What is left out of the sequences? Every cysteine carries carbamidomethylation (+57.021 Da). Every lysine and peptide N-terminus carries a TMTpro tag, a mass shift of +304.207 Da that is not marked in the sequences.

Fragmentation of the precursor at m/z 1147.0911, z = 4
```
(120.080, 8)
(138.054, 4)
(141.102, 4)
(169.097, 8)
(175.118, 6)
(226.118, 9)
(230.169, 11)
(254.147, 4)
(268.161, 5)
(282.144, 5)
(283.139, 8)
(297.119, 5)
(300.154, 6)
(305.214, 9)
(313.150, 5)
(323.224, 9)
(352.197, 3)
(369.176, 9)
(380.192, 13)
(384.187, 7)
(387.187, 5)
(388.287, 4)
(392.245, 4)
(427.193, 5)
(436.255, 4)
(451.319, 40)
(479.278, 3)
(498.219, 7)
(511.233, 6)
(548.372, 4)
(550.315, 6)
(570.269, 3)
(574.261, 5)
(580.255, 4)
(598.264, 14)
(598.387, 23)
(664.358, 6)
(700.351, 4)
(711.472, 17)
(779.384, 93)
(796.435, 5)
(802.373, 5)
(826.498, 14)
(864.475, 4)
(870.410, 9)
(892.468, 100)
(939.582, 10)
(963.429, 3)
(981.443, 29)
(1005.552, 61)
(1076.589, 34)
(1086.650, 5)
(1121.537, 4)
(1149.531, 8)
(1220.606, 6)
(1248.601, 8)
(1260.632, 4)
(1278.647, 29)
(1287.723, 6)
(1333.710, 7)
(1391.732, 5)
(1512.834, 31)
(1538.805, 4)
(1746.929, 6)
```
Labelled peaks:
120.080 imm F
141.102 PA-CO internal
169.097 PA internal
226.118 QP internal
283.139 PGQ internal
305.214 cleaved tag
313.150 PQS internal
380.192 PPGQ internal
384.187 PTGQ internal
387.187 LASD internal
392.245 b1
427.193 PQSN internal
451.319 y1
479.278 b2
511.233 PPGQM internal
550.315 b3
574.261 PQSNF internal
598.264 PPGQMS internal
598.387 y2
664.358 b4
711.472 y3
779.384 b5
826.498 y4
864.475 a6
892.468 b6
939.582 y5
1005.552 b7
1076.589 b8
1086.650 y6
1260.632 b10-H2O
1278.647 b10
1287.723 y8
1391.732 b11
1512.834 y10
1538.805 b12
Best hit: SSANDLLASDIFASEPPGQMSPTGQPAVPQSNFLDLFK (99%)
Modified residues: only the fixed ones
Theoretical neutral mass: 4584.3343 Da
Mass error: +0.2 ppm
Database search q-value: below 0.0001
Source protein: Disabled homolog 2 (Dab2, P98078)
Protein positions: 448-485
Taxon: Mus musculus
Observed mass: 4584.335 Da

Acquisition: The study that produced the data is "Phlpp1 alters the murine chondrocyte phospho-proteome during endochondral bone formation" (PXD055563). The sample originates from Mus musculus. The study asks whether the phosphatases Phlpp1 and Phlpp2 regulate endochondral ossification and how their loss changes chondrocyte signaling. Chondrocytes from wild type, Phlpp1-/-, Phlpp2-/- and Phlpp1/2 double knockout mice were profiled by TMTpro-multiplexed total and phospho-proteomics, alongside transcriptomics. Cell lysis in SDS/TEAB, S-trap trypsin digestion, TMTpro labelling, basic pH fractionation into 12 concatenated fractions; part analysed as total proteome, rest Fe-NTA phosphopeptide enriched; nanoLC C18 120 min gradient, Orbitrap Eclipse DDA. Conditions of this sample: material: chondrocytes; extract: total protein (unenriched); fraction: 09. The protein sample was treated with trypsin for digestion.